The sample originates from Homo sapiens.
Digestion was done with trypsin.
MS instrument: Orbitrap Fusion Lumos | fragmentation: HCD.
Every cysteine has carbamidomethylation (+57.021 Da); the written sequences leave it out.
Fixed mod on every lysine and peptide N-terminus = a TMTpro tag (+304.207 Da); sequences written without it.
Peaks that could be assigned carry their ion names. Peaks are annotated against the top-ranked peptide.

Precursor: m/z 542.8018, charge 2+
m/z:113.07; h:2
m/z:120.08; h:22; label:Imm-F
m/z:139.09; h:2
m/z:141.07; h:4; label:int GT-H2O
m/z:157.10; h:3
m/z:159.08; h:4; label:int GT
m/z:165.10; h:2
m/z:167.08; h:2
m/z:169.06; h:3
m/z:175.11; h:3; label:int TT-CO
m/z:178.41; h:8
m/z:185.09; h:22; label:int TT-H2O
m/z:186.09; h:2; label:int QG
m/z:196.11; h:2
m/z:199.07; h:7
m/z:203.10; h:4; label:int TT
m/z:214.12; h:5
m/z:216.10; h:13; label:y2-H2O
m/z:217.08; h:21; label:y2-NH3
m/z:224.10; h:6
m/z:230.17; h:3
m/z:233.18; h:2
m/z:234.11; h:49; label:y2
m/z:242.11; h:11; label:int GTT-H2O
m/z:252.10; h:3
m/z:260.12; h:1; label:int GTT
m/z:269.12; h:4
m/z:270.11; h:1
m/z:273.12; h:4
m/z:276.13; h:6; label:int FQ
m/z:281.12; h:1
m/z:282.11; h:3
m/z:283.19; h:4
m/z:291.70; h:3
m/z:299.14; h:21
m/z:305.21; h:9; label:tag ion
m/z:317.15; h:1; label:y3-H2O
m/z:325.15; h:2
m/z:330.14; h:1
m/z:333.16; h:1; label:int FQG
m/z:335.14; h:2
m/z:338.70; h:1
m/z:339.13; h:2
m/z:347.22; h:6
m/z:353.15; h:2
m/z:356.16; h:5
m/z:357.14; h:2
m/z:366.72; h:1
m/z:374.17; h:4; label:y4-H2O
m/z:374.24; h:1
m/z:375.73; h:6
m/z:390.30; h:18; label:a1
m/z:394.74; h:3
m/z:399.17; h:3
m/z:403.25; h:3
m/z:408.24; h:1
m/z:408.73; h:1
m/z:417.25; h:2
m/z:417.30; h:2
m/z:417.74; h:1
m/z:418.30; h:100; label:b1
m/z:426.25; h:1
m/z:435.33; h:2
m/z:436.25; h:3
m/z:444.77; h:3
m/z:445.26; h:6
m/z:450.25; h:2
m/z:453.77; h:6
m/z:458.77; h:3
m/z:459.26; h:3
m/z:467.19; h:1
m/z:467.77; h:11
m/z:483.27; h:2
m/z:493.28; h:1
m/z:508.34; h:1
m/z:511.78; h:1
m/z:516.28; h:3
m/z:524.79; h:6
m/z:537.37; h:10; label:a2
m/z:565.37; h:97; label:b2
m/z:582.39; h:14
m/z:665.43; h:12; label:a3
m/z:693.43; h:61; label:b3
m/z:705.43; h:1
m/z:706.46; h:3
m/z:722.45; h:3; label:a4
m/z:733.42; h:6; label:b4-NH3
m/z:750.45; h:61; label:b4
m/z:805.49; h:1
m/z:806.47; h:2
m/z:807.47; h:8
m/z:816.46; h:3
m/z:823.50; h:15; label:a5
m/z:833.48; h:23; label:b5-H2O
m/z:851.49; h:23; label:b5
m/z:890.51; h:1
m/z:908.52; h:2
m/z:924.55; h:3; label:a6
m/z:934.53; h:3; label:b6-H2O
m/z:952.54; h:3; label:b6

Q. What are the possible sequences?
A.
1. LFQGTTN, 98%